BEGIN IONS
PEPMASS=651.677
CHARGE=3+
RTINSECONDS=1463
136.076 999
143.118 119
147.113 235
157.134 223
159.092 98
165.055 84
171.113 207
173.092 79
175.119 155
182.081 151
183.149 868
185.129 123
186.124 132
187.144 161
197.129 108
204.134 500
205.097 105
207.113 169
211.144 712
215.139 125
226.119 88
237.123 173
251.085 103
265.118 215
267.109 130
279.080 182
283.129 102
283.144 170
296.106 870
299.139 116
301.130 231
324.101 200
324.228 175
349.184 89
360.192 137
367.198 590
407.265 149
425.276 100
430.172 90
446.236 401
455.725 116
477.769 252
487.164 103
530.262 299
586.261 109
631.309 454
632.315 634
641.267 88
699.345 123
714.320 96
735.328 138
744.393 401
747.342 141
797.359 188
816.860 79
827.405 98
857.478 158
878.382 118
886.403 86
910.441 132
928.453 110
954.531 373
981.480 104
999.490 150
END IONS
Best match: LGVYHEQTAPLITYYGK
Conf.: confident, 99%
Calculated monoisotopic mass: 1952.0044 Da
Matched intensity: 42%
Measured neutral mass: 1952.009 Da
Order taken from the database: L1-G2, V3-E6
Peak annotations:
136.076 → imm. Y
367.198 → y3
204.134 → y2
631.309 → y5
744.393 → y6
954.531 → y8
530.262 → y4
477.769 → y8^2
147.113 → y1
171.113 → b2
324.228 → internal PLI
857.478 → y7
999.490 → b9
186.124 → y2-H2O
910.441 → b8-H2O
699.345 → b6
143.118 → a2
455.725 → b8-H2O^2
928.453 → b8
981.480 → b9-H2O
425.276 → internal PLIT
827.405 → b7
430.172 → internal YHE
Further peaks fit a co-eluting peptide: C[Carbamidomethyl]YYFSNDKMDWPSSR, 3+, precursor 652.61. Ions: y1 175.119, b2 324.101, y3 349.184, y4 446.236, b3 487.164, y5 632.315, y6 747.342, y7 878.382

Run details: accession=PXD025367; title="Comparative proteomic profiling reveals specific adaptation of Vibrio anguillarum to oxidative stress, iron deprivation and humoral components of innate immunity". Organism(s): Vibrio anguillarum. Enzymatic digestion was performed using trypsin. Which instrument and fragmentation? Q Exactive and HCD.